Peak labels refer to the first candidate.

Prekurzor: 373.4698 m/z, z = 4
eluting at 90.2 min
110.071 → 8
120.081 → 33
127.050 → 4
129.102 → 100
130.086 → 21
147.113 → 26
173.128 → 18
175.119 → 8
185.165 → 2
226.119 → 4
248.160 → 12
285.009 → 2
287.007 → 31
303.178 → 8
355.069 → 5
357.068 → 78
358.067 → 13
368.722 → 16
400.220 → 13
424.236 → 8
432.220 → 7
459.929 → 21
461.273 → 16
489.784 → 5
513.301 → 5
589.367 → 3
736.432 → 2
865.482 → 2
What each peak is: 147.113: y1 +K | 248.160: y2 +T | 461.273: y4 +NV | 589.367: y5 +K | 736.432: y6 +F | 368.722: y6^2 | 865.482: y7 +E | 489.784: y8^2 +I | 459.929: y12^3 | 513.301: b5 | 129.102: y1-H2O | 130.086: y1-NH3 | 424.236: y7-H2O^2 | 400.220: int(GDKV) | 120.081: imm(F)
Sequence: LGDKVIEFKNVTK
Confidence in the match: firm
Error: -0.2 ppm; Source protein: Energy-dependent translational throttle protein EttA (ettA, Q88Q24); Position in protein: 319-331

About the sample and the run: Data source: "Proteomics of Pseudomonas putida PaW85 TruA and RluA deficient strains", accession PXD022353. Taxon: Pseudomonas putida KT2440. Recorded for this sample: strain: PaW85 (KT2440 isogenic); material: whole cells; genotype: truA deletion; medium: M9 glucose + casamino acids; time: mid-log phase. Digestion was done with trypsin. Spectra from LTQ Orbitrap XL.